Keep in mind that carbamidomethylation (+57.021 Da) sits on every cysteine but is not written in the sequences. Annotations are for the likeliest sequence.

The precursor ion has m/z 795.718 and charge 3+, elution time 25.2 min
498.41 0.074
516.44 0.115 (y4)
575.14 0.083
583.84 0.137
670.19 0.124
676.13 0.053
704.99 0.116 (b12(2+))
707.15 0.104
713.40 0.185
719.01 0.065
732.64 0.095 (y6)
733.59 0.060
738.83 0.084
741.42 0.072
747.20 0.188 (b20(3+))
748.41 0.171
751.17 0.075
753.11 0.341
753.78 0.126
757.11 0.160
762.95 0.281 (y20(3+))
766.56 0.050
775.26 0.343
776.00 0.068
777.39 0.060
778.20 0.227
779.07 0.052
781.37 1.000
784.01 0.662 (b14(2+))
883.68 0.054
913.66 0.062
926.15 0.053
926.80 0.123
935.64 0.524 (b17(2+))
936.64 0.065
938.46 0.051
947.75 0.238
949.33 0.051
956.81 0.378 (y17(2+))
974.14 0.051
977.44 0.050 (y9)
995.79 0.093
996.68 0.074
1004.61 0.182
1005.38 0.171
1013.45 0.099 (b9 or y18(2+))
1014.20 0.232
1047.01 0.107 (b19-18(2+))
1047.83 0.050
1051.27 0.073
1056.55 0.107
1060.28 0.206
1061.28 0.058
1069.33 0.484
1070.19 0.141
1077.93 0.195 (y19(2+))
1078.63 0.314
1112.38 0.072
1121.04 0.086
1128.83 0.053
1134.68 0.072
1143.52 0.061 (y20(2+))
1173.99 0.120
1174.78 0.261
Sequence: VMENPNVTKDELSASTDKLQK with a calcium ion in place of two protons (+37.947 Da); the site is not settled
Match confidence: good
Not ruled out: -
Protein match: Heat shock 70 kDa protein, mitochondrial, putative (Tb06.4F7.750, Q585X3)
Position in protein: 594-614
Neutral mass: 2384.132 Da

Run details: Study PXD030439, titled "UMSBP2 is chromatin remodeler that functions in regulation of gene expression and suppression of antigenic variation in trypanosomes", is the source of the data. The sample comes from Trypanosoma brucei. Experimental condition: material: cell lysate; treatment: affinity pull-down with TbUMSBP2 bait; extract: high-salt eluate, SDS-PAGE gel band, tryptic digest. The protein sample was treated with trypsin for digestion. Spectra were recorded on LTQ Orbitrap using CID fragmentation. MS2 resolution: low (0.5 m/z tolerance).